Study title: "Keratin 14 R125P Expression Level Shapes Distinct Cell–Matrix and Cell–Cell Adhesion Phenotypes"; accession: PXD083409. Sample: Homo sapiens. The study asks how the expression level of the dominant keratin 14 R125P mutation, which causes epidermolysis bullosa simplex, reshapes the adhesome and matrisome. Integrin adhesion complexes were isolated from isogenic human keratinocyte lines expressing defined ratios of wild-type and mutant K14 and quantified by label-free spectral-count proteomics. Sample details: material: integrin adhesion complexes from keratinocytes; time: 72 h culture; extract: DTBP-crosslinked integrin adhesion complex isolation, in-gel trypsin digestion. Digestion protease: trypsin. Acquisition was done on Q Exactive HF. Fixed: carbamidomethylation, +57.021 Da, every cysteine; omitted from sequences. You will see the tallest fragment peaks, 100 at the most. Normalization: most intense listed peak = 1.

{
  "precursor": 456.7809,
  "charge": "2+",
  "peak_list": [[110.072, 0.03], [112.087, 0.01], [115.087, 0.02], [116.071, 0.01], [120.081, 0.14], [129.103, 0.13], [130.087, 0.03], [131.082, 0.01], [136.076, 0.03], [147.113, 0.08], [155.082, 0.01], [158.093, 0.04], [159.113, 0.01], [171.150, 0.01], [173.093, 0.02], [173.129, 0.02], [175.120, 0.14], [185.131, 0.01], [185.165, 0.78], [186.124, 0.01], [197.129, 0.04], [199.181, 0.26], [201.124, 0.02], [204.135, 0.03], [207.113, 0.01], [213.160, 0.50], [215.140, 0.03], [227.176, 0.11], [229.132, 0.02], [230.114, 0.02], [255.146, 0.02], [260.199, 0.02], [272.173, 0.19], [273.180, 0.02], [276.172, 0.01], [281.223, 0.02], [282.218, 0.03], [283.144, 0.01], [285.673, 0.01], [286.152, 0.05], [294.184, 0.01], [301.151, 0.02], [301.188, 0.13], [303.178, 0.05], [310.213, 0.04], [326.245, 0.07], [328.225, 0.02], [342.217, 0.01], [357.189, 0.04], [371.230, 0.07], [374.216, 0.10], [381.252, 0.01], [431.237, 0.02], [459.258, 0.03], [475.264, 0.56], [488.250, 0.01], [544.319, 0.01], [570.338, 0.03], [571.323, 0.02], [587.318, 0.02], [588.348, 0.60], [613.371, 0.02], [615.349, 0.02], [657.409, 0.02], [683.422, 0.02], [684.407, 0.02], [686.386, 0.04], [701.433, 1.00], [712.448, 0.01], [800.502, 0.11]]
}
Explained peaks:
* 129.103 = y1-H2O
* 130.087 = y1-NH3
* 147.113 = y1
* 185.165 = a2
* 186.124 = y2-H2O
* 204.135 = y2
* 213.160 = b2
* 301.188 = y3
* 326.245 = b3
* 459.258 = y5
* 587.318 = y6
Call: VILQASPGK
Probability: 85%
Not ruled out: anything else (confidence 15%)
Matched intensity: 30%; Cleavages seen: 6 of 8; Protein match: Carbonic anhydrase 5B, mitochondrial (CA5B, Q9Y2D0); Observed mass: 911.547 Da; Residues the ladder does not order: V1-I2, A5-S6